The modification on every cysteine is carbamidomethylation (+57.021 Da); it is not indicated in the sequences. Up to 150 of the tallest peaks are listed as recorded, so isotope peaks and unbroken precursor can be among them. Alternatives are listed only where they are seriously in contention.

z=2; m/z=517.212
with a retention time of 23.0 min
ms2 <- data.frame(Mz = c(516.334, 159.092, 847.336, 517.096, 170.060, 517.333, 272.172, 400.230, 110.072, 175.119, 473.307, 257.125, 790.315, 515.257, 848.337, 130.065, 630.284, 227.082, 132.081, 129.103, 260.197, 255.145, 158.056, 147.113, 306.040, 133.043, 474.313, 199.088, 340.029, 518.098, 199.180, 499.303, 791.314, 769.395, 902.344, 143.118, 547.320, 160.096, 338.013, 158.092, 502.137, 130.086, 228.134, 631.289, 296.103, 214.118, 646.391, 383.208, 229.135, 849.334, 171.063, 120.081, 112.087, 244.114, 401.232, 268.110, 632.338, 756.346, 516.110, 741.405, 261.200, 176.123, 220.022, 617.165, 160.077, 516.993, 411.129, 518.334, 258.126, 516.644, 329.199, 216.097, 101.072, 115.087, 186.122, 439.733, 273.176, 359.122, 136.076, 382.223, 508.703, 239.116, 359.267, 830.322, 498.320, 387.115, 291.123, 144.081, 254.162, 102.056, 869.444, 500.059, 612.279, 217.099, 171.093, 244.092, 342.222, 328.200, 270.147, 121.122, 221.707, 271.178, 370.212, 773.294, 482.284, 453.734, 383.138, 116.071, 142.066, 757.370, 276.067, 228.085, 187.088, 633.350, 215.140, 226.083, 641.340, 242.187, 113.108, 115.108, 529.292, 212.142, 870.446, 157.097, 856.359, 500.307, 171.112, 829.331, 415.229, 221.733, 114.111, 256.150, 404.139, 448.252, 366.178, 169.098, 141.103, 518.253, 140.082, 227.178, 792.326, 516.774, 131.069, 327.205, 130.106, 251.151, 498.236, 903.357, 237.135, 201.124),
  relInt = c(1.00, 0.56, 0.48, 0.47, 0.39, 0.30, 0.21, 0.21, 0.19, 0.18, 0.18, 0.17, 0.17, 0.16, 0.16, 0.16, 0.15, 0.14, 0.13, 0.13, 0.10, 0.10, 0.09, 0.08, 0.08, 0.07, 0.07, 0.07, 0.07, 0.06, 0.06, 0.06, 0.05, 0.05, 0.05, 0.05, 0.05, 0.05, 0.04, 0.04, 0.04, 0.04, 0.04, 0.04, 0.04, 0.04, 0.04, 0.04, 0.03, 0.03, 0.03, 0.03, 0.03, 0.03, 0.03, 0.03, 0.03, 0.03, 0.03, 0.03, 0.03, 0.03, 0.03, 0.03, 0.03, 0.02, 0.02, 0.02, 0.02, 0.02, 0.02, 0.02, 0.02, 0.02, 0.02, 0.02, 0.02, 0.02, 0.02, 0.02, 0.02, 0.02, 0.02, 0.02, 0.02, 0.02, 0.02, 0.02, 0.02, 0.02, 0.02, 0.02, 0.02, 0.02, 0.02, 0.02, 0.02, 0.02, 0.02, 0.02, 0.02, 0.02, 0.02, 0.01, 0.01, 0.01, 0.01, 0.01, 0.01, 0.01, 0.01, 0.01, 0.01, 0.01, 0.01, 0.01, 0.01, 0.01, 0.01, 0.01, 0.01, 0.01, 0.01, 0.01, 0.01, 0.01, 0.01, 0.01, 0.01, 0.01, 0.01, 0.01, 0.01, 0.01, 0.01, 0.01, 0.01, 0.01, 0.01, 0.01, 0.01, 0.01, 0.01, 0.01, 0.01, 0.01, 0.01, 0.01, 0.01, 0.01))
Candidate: WGCDDQPR (0.99)
Theoretical neutral mass: 1032.4083 Da; Matched intensity: 33%; Bond coverage: 7 of 7
Assigned peaks: 159.092 immonium W, 847.336 y7, 272.172 y2, 400.230 y3, 175.119 y1, 790.315 y6, 515.257 y4, 848.337 y7 M+1, 630.284 y5, 255.145 y2-NH3, 133.043 immonium C(cam), 791.314 y6 M+1, 160.096 immonium W M+1, 158.092 y1-NH3, 631.289 y5 M+1, 849.334 y7 M+2, 112.087 immonium R-NH3, 401.232 y3 M+1, 176.123 y1 M+1, 101.072 immonium Q, 273.176 y2 M+1, 359.122 int DDQ, 382.223 y3-H2O, 508.703 p-NH3++, 254.162 y2-H2O, 612.279 y5-H2O, 773.294 y6-NH3, 829.331 y7-H2O, 256.150 y2-NH3 M+1, 404.139 b3, 498.236 y4-NH3

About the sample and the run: The sample was prepared from Homo sapiens. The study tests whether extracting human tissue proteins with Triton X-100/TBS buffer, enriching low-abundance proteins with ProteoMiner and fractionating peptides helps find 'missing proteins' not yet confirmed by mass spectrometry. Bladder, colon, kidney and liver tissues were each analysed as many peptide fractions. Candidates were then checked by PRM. Recorded for this sample: material: liver tissue; method: LC-MS/MS, Q Exactive HF. Peptides were fragmented with HCD.